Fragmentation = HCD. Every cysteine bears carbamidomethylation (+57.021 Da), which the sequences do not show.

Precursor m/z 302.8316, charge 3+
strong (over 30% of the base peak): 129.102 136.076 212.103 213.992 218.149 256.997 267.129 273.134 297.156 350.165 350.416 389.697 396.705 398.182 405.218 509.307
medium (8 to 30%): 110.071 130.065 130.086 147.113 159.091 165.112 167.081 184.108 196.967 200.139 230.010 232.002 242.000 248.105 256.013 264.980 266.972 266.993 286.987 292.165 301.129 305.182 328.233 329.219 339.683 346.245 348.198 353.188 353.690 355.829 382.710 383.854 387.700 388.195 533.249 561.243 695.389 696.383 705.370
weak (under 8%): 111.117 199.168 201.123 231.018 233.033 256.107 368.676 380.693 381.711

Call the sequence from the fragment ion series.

Precursor: m/z 302.8316; charge: 3+; neutral mass: 905.473 Da.

y series, read from the C-terminus, beginning at water plus a proton (19.018):
y1 147.113: +128.095 = K
y2 218.149: +71.036 = A
y3 346.245: +128.096 = K
y4 509.307: +163.062 = Y
y5 695.389: +186.082 = W
Spacing between the final y ion and MH+: 211.09 = tentatively N + P, order unknown

Starting from a proton (1.007), the b series reads from the N-terminus:
b2 212.103: +211.096 = tentatively N + P, order unknown
b3 398.182: +186.079 = W
b4 561.243: +163.061 = Y
Delta mass, final b ion to full peptide (MH+ minus water): 327.23 = a stretch of undetermined residues

The steps fix <gap 211.096>WYKAK, where a mass stands for residues that they leave open.

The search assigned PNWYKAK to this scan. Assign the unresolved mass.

211.096: PN, 211.096 by calculation
Peptide mass: 905.476 Da (calculated).

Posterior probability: 0.99
What each peak is:
- 129.102: y1-H2O
- 509.307: y4
- 405.218: y6++
- 218.149: y2
- 212.103: b2
- 297.156: prec-NH3+++
- 398.182: b3
- 136.076: imm(Y)
- 396.705: y6-NH3++
- 346.245: y3
- 147.113: y1
- 159.091: imm(W)
- 695.389: y5
- 130.086: y1-NH3
- 348.198: y5++
- 328.233: y3-H2O
- 339.683: y5-NH3++
- 561.243: b4
- 533.249: a4
- 200.139: y2-H2O
- 329.219: y3-NH3
- 165.112: y3-NH3++
- 184.108: a2
- 380.693: b6++
- 201.123: y2-NH3